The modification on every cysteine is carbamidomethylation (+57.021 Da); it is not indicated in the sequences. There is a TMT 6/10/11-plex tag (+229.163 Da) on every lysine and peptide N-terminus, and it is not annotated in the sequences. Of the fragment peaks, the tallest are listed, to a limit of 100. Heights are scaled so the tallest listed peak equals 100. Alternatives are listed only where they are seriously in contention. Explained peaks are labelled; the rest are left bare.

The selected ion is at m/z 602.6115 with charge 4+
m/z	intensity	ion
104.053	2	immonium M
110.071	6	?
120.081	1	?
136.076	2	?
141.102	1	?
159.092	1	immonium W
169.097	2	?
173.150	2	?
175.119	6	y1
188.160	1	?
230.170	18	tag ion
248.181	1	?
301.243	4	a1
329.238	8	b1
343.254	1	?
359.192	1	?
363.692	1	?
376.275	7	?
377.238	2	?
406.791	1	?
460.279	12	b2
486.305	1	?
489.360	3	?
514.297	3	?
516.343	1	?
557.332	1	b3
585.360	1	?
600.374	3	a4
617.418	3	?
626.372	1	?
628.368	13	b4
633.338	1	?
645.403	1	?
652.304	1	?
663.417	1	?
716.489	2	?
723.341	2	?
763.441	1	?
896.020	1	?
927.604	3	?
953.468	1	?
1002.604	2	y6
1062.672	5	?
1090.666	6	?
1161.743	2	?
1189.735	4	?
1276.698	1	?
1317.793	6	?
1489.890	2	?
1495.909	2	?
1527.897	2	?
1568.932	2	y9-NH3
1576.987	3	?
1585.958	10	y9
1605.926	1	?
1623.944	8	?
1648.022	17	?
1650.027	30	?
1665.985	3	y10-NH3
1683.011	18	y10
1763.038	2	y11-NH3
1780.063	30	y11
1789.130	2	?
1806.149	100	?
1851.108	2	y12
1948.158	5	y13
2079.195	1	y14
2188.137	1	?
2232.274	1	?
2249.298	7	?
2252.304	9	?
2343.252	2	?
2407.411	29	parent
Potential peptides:
1) VMPAPPPKENAWVKR [99%]
Modifications: only the fixed ones
Molecular formula: C103[13C]12H186N25[15N]3O25S
Monoisotopic mass: 2406.4178 Da
Share of listed intensity explained: 38%
From protein: Eukaryotic translation initiation factor 4B (EIF4B, P23588)
Protein positions: 473-487
Protein's organism: Homo sapiens

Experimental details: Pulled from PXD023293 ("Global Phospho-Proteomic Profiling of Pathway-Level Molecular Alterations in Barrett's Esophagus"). Source species: Homo sapiens. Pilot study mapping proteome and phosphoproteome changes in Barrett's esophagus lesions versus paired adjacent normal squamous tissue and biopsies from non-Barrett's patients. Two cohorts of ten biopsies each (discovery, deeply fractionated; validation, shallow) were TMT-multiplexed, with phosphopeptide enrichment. The sample: material: esophageal biopsy; multiplexed: Barrett's esophagus, paired adjacent normal and non-Barrett's control biopsies. The digesting enzyme was trypsin. The instrument in this experiment was Q Exactive HF-X. Peaks come from MaxQuant's processed lists, in which most multiply charged fragments are given as 1+.